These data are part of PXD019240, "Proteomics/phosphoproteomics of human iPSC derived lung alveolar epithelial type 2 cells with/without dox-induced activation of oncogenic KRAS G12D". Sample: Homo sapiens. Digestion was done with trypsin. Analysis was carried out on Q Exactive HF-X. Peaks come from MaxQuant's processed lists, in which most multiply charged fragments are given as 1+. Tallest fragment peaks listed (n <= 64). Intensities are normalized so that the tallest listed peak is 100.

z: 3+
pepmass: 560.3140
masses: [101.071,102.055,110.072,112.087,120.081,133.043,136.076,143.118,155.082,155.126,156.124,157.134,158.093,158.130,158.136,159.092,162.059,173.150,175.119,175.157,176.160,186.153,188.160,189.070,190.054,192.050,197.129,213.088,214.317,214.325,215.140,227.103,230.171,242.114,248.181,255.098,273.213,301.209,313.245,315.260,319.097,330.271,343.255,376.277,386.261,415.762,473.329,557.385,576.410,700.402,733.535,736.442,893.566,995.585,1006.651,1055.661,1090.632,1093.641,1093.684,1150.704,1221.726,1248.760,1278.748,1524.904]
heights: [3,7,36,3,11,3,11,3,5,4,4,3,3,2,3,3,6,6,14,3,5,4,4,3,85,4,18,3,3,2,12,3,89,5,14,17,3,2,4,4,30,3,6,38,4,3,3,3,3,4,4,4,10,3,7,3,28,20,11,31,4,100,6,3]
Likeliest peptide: [+42.0106]-M[+15.9949]EIPGSLC[+57.0215]K[+229.1629]K[+229.1629]
Certainty: almost certain
Could also be: none close
Mods: acetylation on the N-terminus, oxidation on M1, carbamidomethylation on C8, a TMT 6/10/11-plex tag on K9 and a TMT 6/10/11-plex tag on K10; Mass error: +0.1 ppm; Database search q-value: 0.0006; Protein: Bifunctional 3'-phosphoadenosine 5'-phosphosulfate synthase 1 (PAPSS1, O43252); Organism: Homo sapiens; Neutral mass: 1677.920 Da; Stretches of unproven order: I3-P4
Explained peaks: 376.277 y1, 733.535 y2, 893.566 y3, 1006.651 y4, 1093.684 y5, 1150.704 y6, 190.054 b1, 319.097 b2, 736.442 y9-H2O²⁺, 255.098 b2-CH4SO, 162.059 a1, 242.114 int PGS, 102.055 imm E, 133.043 imm C(cam), 230.171 whole tag